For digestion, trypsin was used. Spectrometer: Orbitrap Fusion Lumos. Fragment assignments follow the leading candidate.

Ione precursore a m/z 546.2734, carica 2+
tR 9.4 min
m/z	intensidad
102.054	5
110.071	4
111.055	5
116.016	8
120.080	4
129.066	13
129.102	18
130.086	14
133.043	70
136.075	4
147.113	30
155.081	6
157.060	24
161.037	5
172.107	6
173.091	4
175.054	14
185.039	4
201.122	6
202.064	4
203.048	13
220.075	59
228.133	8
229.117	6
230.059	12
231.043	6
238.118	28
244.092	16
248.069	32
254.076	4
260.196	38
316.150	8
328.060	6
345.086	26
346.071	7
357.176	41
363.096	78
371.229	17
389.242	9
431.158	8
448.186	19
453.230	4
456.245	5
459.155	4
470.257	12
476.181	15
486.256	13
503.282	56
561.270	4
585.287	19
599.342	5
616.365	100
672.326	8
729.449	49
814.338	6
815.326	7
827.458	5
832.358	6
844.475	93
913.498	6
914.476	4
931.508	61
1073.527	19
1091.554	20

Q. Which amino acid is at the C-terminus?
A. Residue: lysine (K).

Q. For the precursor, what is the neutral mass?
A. Taking the proton mass 1.00728 off the m/z and then multiplying by 2 gives 1090.532 Da.

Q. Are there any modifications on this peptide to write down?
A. Yes, the following: carbamidomethylation on C1.

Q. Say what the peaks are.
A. 147.113 -> y_1 | 260.196 -> y_2 | 389.242 -> y_3 | 503.282 -> y_4 | 616.365 -> y_5 | 729.449 -> y_6 | 844.475 -> y_7 | 931.508 -> y_8 | 248.069 -> b_2 | 363.096 -> b_3 | 476.181 -> b_4 | 129.102 -> y_1-18 | 130.086 -> y_1-17 | 371.229 -> y_3-18 | 486.256 -> y_4-17 | 599.342 -> y_5-17 | 913.498 -> y_8-18 | 914.476 -> y_8-17 | 230.059 -> b_2-18 | 345.086 -> b_3-18 | 814.338 -> b_7-18 | 815.326 -> b_7-17 | 133.043 -> a_1 | 220.075 -> a_2 | 448.186 -> a_4 | 201.122 -> internal DI-28 | 228.133 -> internal LN | 229.117 -> internal DI | 244.092 -> internal NE | 316.150 -> internal SDI | 357.176 -> internal LNE | 456.245 -> internal DILN | 470.257 -> internal ILNE | 102.054 -> imm(E)

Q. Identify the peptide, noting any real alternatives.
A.
1. C[Carbamidomethyl]SDILNEIK 99%

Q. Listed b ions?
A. b2, b3 and b4.

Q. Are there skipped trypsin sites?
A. No site was missed.